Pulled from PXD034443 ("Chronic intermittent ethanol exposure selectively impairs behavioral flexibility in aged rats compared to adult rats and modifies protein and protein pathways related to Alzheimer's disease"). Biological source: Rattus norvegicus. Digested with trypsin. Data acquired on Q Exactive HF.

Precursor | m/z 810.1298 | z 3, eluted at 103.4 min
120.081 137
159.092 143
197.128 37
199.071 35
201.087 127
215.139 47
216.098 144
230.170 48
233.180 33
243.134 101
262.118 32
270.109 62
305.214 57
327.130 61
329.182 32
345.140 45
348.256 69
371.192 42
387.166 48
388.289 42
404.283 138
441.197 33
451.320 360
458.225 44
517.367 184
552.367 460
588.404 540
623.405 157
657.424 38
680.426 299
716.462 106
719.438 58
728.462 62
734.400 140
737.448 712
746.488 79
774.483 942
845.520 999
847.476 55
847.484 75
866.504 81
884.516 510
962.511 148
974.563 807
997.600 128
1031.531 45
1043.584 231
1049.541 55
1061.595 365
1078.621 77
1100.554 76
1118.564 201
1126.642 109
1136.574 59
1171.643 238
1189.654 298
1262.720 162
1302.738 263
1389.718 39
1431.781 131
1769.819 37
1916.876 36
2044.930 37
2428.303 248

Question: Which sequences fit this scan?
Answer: [TMTpro]-VIAWAESQIEIFGGATK[TMTpro] (confidence 99%)

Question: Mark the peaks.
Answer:
y1 451.320
y2 552.367
y3 623.405
y4 680.426
y5 737.448
y6 884.516
y7 997.600
y8 1126.642
b1 404.283
b2 517.367
b3 588.404
b4 774.483
b5 845.520
b6 974.563
b7 1061.595
b8 1189.654
b9 1302.738
b10 1431.781
y5-H2O 719.438
y6-H2O 866.504
b7-H2O 1043.584
b8-H2O 1171.643
a4 746.488
int AE 201.087
int IE-CO 215.139
int SQ 216.098
int IE 243.134
int FGG 262.118
int ESQ-H2O 327.130
int SQI 329.182
int ESQ 345.140
int QIE 371.192
int WAE 387.166
int ESQI 458.225
immonium F 120.081
immonium W 159.092
tag ion 305.214

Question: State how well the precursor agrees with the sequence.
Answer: The expected m/z is 810.1292, making the error +0.7 ppm.

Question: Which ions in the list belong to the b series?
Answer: b1, b2, b3, b4, b5, b6, b7, b8, b9 and b10.